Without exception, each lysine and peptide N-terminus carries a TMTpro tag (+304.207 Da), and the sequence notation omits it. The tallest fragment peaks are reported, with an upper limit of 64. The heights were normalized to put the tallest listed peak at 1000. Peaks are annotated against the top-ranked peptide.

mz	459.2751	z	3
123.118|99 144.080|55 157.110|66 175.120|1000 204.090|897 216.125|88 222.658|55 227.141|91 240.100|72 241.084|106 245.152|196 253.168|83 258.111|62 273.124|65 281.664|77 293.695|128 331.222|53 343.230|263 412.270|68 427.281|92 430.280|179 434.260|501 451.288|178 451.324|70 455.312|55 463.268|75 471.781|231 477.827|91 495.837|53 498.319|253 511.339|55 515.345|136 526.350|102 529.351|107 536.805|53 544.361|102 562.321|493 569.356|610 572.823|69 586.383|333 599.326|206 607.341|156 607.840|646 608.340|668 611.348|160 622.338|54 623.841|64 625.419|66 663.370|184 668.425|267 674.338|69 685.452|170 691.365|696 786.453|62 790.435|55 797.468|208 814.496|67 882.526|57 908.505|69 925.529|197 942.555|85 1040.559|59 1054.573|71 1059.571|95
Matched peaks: 157.110 y1-H2O | 175.120 y1 | 222.658 y3++ | 240.100 int QE-H2O | 258.111 int QE | 293.695 y5++ | 331.222 y2 | 343.230 y6++ | 412.270 int AALR | 427.281 y3-NH3 | 434.260 b1 | 463.268 y8-NH3++ | 471.781 y8++ | 498.319 y4-NH3 | 515.345 y4 | 562.321 b2 | 569.356 y5-NH3 | 586.383 y5 | 663.370 a3 | 668.425 y6-NH3 | 674.338 b3-NH3 | 685.452 y6 | 691.365 b3 | 790.435 b4 | 797.468 y7-NH3 | 814.496 y7 | 925.529 y8-NH3 | 942.555 y8
Candidate peptides: {"EQEVAALRR": "99%"}
Modified residues: only the fixed ones
Chemical formula: C52[13C]7H103N17[15N]2O18
Monoisotopic mass: 1374.7904 Da
Precursor mass error: +9.5 ppm
Matched intensity: 55%
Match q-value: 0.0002
Protein match: Leucine zipper putative tumor suppressor 3 (Lzts3, A2AHG0)
Taxon: Mus musculus
Neutral mass: 1374.803 Da
Order taken from the database: none

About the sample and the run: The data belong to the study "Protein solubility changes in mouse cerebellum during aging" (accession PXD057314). This sample is of Mus musculus origin. Digested with trypsin. Note that the data were acquired on Orbitrap Exploris 480 with HCD fragmentation.